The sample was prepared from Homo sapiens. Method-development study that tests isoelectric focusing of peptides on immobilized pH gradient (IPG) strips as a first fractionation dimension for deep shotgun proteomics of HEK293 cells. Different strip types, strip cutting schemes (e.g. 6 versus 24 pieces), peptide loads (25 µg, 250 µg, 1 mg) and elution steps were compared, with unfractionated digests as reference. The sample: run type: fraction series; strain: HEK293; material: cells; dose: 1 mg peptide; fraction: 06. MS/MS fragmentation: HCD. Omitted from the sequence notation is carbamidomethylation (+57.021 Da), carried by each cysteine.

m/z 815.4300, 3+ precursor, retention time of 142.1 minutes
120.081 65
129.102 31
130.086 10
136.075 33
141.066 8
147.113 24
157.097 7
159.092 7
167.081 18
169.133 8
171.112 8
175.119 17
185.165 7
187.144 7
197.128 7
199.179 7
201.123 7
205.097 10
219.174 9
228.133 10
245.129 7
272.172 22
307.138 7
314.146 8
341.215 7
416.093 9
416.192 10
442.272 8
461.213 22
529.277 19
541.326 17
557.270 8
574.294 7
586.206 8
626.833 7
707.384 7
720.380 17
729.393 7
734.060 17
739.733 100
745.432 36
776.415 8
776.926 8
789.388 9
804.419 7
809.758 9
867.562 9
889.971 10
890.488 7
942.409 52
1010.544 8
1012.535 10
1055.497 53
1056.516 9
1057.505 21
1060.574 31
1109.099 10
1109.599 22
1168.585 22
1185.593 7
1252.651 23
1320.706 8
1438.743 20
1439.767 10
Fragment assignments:
F immonium 120.081
b1 141.066
y1 175.119
y2 272.172
b3-H2O 307.138
int(INL) 341.215
y4 442.272
y12^2 626.833
y20^3 707.384
y21^3 739.733
y7 745.432
y15^2 776.415
p-NH3^3 809.758
y17^2 889.971
y9 1010.544
y20^2 1060.574
y21^2 1109.099
y21^2 13C 1109.599
y12 1252.651
y14 1438.743
Possible peptides: {"(carb)-PSPPMINLISVGGQHQGVFGLPR": "99%"}
Modified residues: carbamylation on the N-terminus
Calculated monoisotopic mass: 2443.2794 Da
Mass error: -4.6 ppm
Explained intensity: 42%
Backbone bonds with an ion: 12 of 22
Species: Homo sapiens
Residues the ladder does not order: P4-I6, N7-L8, S10-V11, G12-Q14, H15-Q16, G17-F19, G20-L21